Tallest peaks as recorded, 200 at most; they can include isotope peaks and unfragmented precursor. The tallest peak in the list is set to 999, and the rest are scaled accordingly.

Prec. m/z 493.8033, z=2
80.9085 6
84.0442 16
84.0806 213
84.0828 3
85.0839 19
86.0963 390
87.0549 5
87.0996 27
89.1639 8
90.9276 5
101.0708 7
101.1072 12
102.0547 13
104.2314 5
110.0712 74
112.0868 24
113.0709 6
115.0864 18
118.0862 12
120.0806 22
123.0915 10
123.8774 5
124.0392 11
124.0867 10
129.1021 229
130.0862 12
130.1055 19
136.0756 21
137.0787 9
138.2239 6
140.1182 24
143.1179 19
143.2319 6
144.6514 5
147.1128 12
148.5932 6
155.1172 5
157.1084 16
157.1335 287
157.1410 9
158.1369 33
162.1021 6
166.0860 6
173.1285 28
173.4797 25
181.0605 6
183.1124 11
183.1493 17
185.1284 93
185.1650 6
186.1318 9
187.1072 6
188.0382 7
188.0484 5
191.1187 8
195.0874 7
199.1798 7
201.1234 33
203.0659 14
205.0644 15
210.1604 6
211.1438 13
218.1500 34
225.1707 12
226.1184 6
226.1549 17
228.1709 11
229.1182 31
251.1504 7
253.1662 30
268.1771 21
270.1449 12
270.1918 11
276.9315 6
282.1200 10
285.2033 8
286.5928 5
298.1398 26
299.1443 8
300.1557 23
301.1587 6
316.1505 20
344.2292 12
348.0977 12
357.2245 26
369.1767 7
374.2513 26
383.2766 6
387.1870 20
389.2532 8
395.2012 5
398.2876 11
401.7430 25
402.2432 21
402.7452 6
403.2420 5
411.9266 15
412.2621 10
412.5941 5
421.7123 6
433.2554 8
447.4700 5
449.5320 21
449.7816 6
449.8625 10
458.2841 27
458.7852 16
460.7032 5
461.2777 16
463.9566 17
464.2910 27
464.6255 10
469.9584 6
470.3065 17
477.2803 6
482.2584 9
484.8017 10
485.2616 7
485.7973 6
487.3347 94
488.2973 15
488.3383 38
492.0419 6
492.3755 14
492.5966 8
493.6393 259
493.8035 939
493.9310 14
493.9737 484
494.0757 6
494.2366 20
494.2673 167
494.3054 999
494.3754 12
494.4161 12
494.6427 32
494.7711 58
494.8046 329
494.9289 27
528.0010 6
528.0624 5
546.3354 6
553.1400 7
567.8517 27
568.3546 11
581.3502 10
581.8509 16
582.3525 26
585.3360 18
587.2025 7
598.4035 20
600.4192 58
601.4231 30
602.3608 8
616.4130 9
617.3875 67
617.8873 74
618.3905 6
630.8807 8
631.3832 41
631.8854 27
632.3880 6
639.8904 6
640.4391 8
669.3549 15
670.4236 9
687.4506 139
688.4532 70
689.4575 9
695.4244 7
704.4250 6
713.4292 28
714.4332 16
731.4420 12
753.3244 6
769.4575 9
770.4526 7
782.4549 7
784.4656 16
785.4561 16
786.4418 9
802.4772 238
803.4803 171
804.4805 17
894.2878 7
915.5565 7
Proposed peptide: ALDSIIRKA (firm, 99%)
Mods: none; Elemental formula: C43H79N13O13; Theoretical neutral mass: 985.5920 Da; Error: +0.0 ppm; From protein: Mitogen-activated protein kinase kinase kinase 5 (MAP3K5, Q99683); Organism: Homo sapiens; Residues whose order the peaks leave open: K8-A9
Peaks accounted for:
493.8035 precursor^2+
86.0963 imm. L/I
157.1335 a2
802.4772 y7
84.0806 imm. K-17
803.4803 y7 isotope
687.4506 y6
487.3347 y4
185.1284 b2
688.4532 y6 isotope
600.4192 y5
488.3383 y4 isotope
218.1500 y2
158.1369 a2 isotope
201.1234 y2-17
229.1182 internal-LD
601.4231 y5 isotope
87.0996 imm. L/I isotope
458.2841 y8^2+
374.2513 y3
298.1398 internal-LDS-18
357.2245 y3-17
401.7430 y7^2+
112.0868 imm. R-17
300.1557 b3
402.2432 y7^2+ isotope
387.1870 b4
316.1505 internal-LDS
85.0839 imm. K-17 isotope
804.4805 y7 2nd isotope
470.3065 y4-17
784.4656 y7-18
785.4561 y7-17
458.7852 y8^2+ isotope
203.0659 internal-DS
101.1072 imm. K
344.2292 y6^2+
398.2876 internal-IRK
270.1918 internal-IR
484.8017 precursor-18^2+
482.2584 b5-18
186.1318 b2 isotope
689.4575 y6 2nd isotope
670.4236 y6-17
769.4575 b7
299.1443 internal-LDS-18 isotope
285.2033 internal-RK
369.1767 b4-18
915.5565 y8
383.2766 internal-IIR
402.7452 y7^2+ 2nd isotope
301.1587 b3 isotope

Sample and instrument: organism=Homo sapiens. Experimental condition: run type: fraction series; strain: SK-N-MC expressing HLA-A*02:01; material: cells; health: Ewing sarcoma; treatment: interferon gamma; dose: 100 IU/mL; time: 24 h; extract: HLA class I peptides (bb7.2 immunoprecipitation); fraction: 7. Proteolytic digestion was not part of the sample preparation. These are HCD spectra acquired on Orbitrap Fusion.